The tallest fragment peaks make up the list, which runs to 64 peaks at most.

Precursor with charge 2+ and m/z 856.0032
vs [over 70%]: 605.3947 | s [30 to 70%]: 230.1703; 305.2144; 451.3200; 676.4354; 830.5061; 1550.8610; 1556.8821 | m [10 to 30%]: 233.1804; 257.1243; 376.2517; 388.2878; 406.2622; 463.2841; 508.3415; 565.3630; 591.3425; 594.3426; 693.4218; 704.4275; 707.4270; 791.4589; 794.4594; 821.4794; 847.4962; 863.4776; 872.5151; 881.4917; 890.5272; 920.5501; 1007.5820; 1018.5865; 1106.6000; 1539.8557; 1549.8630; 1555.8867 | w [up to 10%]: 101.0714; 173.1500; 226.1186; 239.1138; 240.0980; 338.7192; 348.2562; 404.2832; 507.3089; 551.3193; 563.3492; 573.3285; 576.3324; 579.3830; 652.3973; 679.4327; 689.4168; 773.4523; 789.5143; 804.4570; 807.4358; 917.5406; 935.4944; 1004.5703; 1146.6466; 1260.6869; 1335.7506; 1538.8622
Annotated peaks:
451.32	y1 +K(+304.21)
565.36	y2 +N
693.42	y3 +Q
821.48	y4 +Q
920.55	y5 +V
1007.58	y6 +S
1335.75	y9 +SQL
376.25	b1 +(+304.21)-A
463.28	b2 +S
591.34	b3 +Q
704.43	b4 +L
791.46	b5 +S
890.53	b6 +V
1018.59	b7 +Q
1146.65	b8 +Q
1260.69	b9 +N
804.46	y4-NH3
573.33	b3-H2O
773.45	b5-H2O
872.52	b6-H2O
348.26	a1
563.35	a3
676.44	a4
847.50	p-NH3 2+
101.07	Imm-Q
305.21	cleaved tag
Top candidate: (+304.21)-ASQLSVQQNK(+304.21) 99%
Modified residues: a TMTpro tag on the N-terminus and a TMTpro tag on K10
Calculated monoisotopic mass: 1709.9921 Da
Intensity explained: 43%
Bond coverage: 9 of 9
Order not shown by the fragments: none

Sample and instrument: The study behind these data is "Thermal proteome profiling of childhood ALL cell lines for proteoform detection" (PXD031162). The sample is from Homo sapiens. Sample conditions: material: cells; health: childhood B cell precursor acute lymphoblastic leukemia; extract: soluble protein after heat treatment; fraction: 56. The protein sample was treated with trypsin for digestion. Data were collected with HCD fragmentation on Q Exactive HF.